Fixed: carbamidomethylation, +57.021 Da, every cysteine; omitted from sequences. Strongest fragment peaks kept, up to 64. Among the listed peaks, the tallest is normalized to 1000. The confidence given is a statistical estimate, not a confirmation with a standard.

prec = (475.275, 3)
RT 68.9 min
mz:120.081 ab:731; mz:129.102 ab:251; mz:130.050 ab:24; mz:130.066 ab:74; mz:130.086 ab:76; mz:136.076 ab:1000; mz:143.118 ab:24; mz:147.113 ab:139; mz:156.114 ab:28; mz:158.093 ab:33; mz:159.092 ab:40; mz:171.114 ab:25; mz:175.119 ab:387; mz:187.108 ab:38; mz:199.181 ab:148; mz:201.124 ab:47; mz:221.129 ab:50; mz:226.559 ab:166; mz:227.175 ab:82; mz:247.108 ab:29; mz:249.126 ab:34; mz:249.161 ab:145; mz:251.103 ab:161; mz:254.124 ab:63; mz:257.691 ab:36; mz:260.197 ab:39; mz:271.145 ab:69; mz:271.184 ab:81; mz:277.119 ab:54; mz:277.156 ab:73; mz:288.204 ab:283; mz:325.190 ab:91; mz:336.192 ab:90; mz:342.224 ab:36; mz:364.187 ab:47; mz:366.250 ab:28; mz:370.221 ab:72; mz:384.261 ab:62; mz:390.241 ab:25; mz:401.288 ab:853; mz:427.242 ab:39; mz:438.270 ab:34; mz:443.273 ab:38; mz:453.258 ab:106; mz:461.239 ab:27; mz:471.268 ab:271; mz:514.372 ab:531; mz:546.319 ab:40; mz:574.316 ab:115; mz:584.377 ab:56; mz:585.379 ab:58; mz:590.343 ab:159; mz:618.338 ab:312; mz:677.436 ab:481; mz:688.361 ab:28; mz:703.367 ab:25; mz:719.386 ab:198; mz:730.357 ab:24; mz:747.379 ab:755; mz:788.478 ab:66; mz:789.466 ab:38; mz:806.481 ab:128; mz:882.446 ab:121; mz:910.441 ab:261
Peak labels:
y1 +R	175.119
y2 +I	288.204
y3 +L	401.288
y4 +I	514.372
y4++	257.691
y5 +Y	677.436
y6 +E	806.481
b3 +NRV	370.221
b4 +T	471.268
b5 +F	618.338
b6 +E	747.379
b7 +Y	910.441
y1-NH3	158.093
y3-NH3	384.261
b2-NH3	254.124
b4-H2O	453.258
b6-NH3	730.357
a3	342.224
a4	443.273
a5	590.343
a6	719.386
a7	882.446
int IL-CO	199.181
int VT	201.124
int TF-CO	221.129
int IL	227.175
int TF	249.126
int YI-CO	249.161
int FE	277.119
int YI	277.156
int YIL	390.241
immonium F	120.081
immonium Y	136.076
Match: NRVTFEYILIR
Confidence: near certain, 99%
Modifications: none | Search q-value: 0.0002 | From protein: Probable dual-specificity RNA methyltransferase RlmN (rlmN, H9UEP5) | Residues: 251-261

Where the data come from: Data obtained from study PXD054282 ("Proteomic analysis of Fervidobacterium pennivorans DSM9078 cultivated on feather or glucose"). The sample was sourced from Fervidobacterium pennivorans DSM 9078. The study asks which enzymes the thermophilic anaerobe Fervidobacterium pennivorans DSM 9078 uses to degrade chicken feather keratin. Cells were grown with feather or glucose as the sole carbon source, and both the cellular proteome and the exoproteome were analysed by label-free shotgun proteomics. Experimental condition: strain: DSM 9078; genome: CP003260. Protease: trypsin. The peptides were measured on Orbitrap Exploris 480.